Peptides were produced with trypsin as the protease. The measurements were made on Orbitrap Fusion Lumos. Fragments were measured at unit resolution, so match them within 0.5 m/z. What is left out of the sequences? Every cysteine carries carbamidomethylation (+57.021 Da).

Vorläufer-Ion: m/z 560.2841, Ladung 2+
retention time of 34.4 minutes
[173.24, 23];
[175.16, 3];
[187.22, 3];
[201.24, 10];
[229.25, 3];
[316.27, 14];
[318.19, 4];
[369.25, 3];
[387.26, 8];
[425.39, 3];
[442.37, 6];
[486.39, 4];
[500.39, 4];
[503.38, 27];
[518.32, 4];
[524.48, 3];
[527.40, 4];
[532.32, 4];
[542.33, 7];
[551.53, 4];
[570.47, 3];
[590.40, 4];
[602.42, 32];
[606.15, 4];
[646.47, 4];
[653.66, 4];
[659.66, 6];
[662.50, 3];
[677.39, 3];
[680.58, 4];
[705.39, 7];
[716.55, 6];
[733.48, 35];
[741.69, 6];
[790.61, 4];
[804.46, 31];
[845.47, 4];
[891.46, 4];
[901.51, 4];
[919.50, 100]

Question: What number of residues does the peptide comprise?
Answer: 10 amino acid residues.

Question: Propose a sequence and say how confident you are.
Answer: SLDAMVWAAR
Confidence in the match: 99%
Alternatives: none found

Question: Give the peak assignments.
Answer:
mz,ion
173.24,a2
175.16,y1
201.24,b2
229.25,y2-NH3
316.27,b3
369.25,b4-H2O
387.26,b4
486.39,y4-NH3
500.39,b5-H2O
503.38,y4
518.32,b5
551.53,p-H2O++
602.42,y5
733.48,y6
804.46,y7
901.51,y8-H2O
919.50,y8

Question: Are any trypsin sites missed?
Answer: Zero missed sites.